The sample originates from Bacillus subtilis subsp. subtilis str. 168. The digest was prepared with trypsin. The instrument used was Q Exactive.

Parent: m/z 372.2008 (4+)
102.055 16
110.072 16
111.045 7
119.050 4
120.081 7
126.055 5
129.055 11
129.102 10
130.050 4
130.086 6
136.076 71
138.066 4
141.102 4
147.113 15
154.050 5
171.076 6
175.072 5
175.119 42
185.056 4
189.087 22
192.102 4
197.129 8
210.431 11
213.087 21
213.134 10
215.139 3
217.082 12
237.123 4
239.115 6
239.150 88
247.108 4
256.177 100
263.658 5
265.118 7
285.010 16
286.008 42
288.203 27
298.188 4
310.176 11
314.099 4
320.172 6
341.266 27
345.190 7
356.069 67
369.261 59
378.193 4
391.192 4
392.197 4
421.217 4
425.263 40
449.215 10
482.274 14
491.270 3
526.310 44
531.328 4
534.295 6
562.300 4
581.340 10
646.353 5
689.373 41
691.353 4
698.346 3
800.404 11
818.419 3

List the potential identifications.
VRIPDSEYTHIR
Certainty: very high

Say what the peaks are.
b2 (256.18) | b2-NH3 (239.15) | imm(Y) (136.08) | b3 (369.26) | y4 (526.31) | y1 (175.12) | y5 (689.37) | y3 (425.26) | y2 (288.20) | a3 (341.27) | SE-CO internal (189.09) | PD internal (213.09) | imm(H) (110.07) | imm(E) (102.06) | RIPD internal (482.27) | SE internal (217.08) | y6-H2O (800.40) | y3++ (213.13) | b5 (581.34) | y5++ (345.19) | YT internal (265.12) | b2-NH3++ (120.08) | TH internal (239.12) | y4++ (263.66) | YT-CO internal (237.12) | YT-H2O internal (247.11) | y6 (818.42)

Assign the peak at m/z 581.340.
The annotation at m/z 581.340 is b5, which stands for the first 5 residues (VRIPD), charge 1+.

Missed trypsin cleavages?
After R2; 1 in total.

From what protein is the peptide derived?
Flavohemoprotein (hmp, P49852), residues 195 to 206.